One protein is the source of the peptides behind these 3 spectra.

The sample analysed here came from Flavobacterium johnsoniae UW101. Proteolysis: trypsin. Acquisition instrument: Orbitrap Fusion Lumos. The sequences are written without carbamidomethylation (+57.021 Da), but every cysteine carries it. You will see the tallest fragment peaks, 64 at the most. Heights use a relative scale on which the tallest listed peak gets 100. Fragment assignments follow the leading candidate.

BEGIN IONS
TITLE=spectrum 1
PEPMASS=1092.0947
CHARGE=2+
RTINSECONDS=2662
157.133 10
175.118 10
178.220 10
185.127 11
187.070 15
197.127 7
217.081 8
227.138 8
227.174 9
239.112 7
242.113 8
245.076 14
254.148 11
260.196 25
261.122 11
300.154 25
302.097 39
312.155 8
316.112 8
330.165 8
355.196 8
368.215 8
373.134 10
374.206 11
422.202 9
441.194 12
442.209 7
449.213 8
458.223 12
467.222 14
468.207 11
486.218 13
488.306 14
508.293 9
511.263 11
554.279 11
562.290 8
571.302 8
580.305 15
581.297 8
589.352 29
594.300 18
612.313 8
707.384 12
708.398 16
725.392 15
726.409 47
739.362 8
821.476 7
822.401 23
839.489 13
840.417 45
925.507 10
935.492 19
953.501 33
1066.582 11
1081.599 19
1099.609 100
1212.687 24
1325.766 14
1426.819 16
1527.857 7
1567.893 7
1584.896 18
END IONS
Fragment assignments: 1099.609: y(9); 726.409: y(6); 302.097: int DEG; 589.352: y(5); 300.154: b(3); 260.196: y(2); 1212.687: y(10); 1081.599: y(9)-H2O; 1584.896: y(14); 708.398: y(6)-H2O; 1426.819: y(12); 725.392: int PYLHTL; 187.070: int AD; 467.222: int HTLD; 245.076: int DE; 1325.766: y(11); 488.306: y(4); 486.218: b(5); 839.489: y(7); 458.223: a(5); 185.127: b(2); 374.206: int LPY; 468.207: b(5)-H2O; 511.263: int PYLH; 261.122: int PY; 1066.582: b(11)-H2O; 157.133: a(2); 373.134: int ADEG; 227.174: int LL; 217.081: int DE-CO; 330.165: int TLD; 581.297: b(6)-H2O; 612.313: int PYLHT; 312.155: int TLD-H2O; 316.112: int ADE; 739.362: b(8)-H2O; 821.476: y(7)-H2O; 239.112: int HT; 1527.857: y(13)
Hits:
* LADEGLGTTLLPYLHTLDLK - 99%

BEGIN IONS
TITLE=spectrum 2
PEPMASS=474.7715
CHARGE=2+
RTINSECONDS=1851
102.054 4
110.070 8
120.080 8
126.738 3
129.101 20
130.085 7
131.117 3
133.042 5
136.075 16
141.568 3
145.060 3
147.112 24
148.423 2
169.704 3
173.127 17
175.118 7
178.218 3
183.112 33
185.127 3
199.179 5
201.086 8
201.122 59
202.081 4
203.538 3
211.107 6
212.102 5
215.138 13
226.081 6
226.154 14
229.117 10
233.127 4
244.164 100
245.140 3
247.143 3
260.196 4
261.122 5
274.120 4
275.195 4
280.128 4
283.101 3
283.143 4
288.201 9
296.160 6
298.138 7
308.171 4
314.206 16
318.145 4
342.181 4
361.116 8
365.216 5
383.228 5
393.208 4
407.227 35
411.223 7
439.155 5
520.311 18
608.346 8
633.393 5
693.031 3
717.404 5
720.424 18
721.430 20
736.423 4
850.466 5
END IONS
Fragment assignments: 244.164: y(2); 201.122: a(2); 407.227: y(3); 147.112: y(1); 129.101: y(1)-H2O; 720.424: y(6); 520.311: y(4); 136.075: imm Y; 314.206: int SLI; 226.154: y(2)-H2O; 229.117: b(2); 298.138: b(3)-H2O; 411.223: b(4)-H2O; 130.085: y(1)-NH3; 211.107: b(2)-H2O; 261.122: int YP; 633.393: y(5); 102.054: a(1); 233.127: int YP-CO
Hits:
* EVSLIYPK - 99%

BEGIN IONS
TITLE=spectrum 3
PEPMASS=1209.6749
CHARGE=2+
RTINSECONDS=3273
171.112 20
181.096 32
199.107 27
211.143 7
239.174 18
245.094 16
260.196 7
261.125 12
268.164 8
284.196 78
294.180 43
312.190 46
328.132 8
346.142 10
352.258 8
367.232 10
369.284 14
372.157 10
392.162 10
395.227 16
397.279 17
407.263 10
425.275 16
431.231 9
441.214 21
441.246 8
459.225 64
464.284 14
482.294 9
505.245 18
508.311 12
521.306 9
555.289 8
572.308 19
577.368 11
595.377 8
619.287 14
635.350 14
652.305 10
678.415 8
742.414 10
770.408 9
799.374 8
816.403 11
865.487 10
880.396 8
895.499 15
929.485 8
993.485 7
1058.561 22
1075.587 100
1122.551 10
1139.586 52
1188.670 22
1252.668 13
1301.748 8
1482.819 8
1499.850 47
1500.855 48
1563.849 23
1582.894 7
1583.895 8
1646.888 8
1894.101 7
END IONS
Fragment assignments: 1075.587: y(9)-CH4SO; 284.196: b(3); 459.225: int PTIM(ox); 1139.586: y(9); 1500.855: y(13)-CH4SO iso1; 1499.850: y(13)-CH4SO; 312.190: int IPT; 294.180: int IPT-H2O; 1563.849: y(13); 1188.670: y(10)-CH4SO; 171.112: b(2); 505.245: int LPM(ox)F; 397.279: b(4); 425.275: int IIPT; 895.499: y(7); 635.350: y(5); 619.287: int PM(ox)FLN; 369.284: a(4); 1252.668: y(10); 577.368: b(6)-H2O; 407.263: y(3); 346.142: int M(ox)PT; 1122.551: y(9)-NH3; 392.162: int PM(ox)F; 521.306: y(4); 1646.888: y(14)-CH4SO; 595.377: b(6); 1301.748: y(11)-CH4SO; 328.132: int M(ox)PT-H2O; 260.196: y(2)
Hits:
* LGIIPTIM(ox)PTLLPM(ox)FLNNFIK - 99%

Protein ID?
Transcriptional regulator, LysR family (Fjoh_4767, A5FAK2).

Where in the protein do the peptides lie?
LGIIPTIMPTLLPMFLNNFIK (95-115), LADEGLGTTLLPYLHTLDLK (232-251), EVSLIYPK (269-276).

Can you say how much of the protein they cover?
16% of the sequence (49 out of 313 residues).